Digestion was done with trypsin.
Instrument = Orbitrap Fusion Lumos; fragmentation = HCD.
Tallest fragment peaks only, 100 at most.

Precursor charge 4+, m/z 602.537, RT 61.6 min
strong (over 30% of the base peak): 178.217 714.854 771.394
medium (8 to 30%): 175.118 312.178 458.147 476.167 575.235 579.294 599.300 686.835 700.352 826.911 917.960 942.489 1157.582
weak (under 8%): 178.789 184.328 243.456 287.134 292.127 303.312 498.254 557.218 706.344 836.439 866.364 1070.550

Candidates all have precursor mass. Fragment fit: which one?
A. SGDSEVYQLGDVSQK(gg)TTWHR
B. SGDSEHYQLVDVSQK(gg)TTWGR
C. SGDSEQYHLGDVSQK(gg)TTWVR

A.

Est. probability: 99%
Annotated peaks: 714.85 is y11(2+), 771.39 is y12(2+), 575.24 is b6, 1157.58 is y8, 579.29 is y8(2+), 826.91 is y13-NH3(2+), 700.35 is y5, 175.12 is y1, 312.18 is y2, 476.17 is b5, 458.15 is b5-H2O, 599.30 is y4, 942.49 is y6, 706.34 is y11-NH3(2+), 1070.55 is y7, 557.22 is b6-H2O, 292.13 is internal YQ, 498.25 is y3